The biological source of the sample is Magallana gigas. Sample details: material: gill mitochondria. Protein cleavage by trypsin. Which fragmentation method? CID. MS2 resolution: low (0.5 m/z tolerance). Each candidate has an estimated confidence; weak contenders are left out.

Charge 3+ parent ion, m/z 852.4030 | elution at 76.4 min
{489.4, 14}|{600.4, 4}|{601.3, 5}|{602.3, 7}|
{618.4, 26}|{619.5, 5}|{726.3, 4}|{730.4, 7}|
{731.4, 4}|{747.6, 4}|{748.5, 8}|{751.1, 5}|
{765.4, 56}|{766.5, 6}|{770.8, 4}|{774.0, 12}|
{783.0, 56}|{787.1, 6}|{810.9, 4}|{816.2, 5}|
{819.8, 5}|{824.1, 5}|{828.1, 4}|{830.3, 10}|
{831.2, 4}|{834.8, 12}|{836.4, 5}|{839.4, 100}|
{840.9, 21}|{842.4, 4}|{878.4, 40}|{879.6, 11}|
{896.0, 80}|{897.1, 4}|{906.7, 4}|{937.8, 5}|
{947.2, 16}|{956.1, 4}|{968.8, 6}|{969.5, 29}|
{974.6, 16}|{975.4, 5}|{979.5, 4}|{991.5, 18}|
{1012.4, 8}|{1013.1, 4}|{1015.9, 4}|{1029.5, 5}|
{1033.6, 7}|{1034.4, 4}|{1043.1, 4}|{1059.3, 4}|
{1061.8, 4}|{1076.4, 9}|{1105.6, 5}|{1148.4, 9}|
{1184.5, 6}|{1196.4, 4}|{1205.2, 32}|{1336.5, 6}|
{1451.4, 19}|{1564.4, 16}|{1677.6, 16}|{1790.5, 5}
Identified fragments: y(4) 489.4 | y(5)-H2O 600.4 | b(6) 602.3 | y(5) 618.4 | y(5) M+1 619.5 | b(13)²⁺ 726.3 | y(6) 765.4 | y(6) M+1 766.5 | b(14)-H2O²⁺ 774.0 | b(14)²⁺ 783.0 | b(8)-H2O or b(15)-H2O²⁺ 830.3 | b(15)²⁺ 839.4 | y(7) 878.4 | y(7) M+1 879.6 | b(16)²⁺ 896.0 | b(9) 947.2 | b(17)²⁺ 969.5 | y(8) 991.5 | b(10) 1076.4 | b(20)²⁺ 1148.4 | b(21)²⁺ 1205.2 | b(12) 1336.5 | b(13) 1451.4 | b(14) 1564.4 | b(15) 1677.6
Matches:
  ISQSGEDMVEEMDLIIFENDLK (confident, 99%)
Precursor error: +2.1 ppm | Matched intensity: 73% | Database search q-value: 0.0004 | Order taken from the database: I1-E6, D7-V9, E11-M12, N19-D20